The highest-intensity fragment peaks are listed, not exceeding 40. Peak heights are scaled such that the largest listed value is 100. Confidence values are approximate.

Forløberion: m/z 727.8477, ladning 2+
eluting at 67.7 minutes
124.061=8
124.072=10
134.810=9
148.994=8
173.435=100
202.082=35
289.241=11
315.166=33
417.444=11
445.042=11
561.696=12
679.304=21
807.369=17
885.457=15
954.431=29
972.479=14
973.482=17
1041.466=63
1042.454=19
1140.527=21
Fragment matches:
679.304,y6+
807.369,y7+
954.431,y8+
1041.466,y9+
1140.527,y10+
202.082,b2+
315.166,b3+
First choice: SNLVSFQESNSSR, probability 0.99
Chemical formula: C59H95N19O24
Theoretical neutral mass: 1453.6797 Da
Share of listed intensity explained: 47%
Backbone bonds with an ion: 6 of 12
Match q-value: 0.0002
Residues the ladder does not order: S1-N2, E8-R13

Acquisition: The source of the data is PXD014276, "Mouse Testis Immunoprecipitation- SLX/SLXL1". Species: Mus musculus. Conditions of this sample: material: testis lysate; treatment: SLX/SLXL1 antibody immunoprecipitation. Digestion: trypsin. Peptides were fragmented with HCD.